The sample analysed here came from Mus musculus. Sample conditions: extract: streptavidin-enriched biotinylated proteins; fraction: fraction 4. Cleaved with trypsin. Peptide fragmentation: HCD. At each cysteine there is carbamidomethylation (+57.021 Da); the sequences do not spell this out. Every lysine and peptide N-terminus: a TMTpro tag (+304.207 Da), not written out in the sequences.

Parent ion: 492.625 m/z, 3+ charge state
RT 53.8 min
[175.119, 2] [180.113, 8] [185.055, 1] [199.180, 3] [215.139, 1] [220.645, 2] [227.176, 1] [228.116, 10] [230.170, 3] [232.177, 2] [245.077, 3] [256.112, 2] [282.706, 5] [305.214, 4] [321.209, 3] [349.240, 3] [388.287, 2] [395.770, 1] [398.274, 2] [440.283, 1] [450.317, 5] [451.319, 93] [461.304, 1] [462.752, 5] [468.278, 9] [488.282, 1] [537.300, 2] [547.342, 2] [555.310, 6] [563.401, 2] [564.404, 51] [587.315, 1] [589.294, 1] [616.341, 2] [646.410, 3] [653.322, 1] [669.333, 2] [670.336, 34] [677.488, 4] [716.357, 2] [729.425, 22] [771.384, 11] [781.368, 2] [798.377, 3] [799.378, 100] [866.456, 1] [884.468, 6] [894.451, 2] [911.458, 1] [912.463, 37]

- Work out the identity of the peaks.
  199.180	int. LL-CO
227.176	int. LL
245.077	int. DE
282.706	y(2)++
305.214	tag ion
440.283	a(1)
451.319	y(1)
468.278	b(1)
537.300	b(2)-H2O
555.310	b(2)
564.404	y(2)
670.336	b(3)
677.488	y(3)
771.384	a(4)
781.368	b(4)-H2O
799.378	b(4)
884.468	a(5)
894.451	b(5)-H2O
912.463	b(5)

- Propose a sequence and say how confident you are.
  {"YSDELLK": "99%"}

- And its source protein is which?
  Queuosine 5'-phosphate N-glycosylase/hydrolase (QNG1, G3X8U3), residues 252 to 258.

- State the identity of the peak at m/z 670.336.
  At m/z 670.336 the ion is b(3), which denotes the first 3 residues (YSD), charge 1+.

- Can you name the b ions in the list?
  b1, b2, b3, b4 and b5.

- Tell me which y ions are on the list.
  y1, y2 and y3.